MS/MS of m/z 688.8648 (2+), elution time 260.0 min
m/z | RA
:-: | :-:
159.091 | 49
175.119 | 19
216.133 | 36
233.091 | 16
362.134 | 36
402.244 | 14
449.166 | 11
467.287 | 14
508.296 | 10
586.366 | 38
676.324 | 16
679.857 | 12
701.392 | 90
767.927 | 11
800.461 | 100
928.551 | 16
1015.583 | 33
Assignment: [Formyl]-GFESKVDAILNR, 0.90
PTMs: formylation on the N-terminus
Elemental formula: C60H97N17O20
Error: +4.0 ppm
Bonds covered: 8 of 11
Species: Homo sapiens
Precursor neutral mass: 1375.715 Da
Residues the ladder does not order: G1-F2, A8-I9, L10-N11
Peak identities: 175.119 is y1; 402.244 is y3; 586.366 is y5; 701.392 is y6; 800.461 is y7; 928.551 is y8; 1015.583 is y9; 508.296 is y9^2; 233.091 is b2; 362.134 is b3; 449.166 is b4; 676.324 is b6; 679.857 is precursor-H2O^2; 216.133 is int SK

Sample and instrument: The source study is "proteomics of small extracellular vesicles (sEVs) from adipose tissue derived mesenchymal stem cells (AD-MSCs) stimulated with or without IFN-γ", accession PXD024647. The sample originates from Homo sapiens. Experimental condition: strain: adipose tissue-derived mesenchymal stem cells (passage 4); material: small extracellular vesicles from culture supernatant; treatment: none (control); medium: serum-free advanced DMEM with GlutaMAX; time: 48 h conditioning; extract: ultracentrifugation-enriched small extracellular vesicles, tryptic digest. Digestion: trypsin. The mass spectrometer was Q Exactive HF.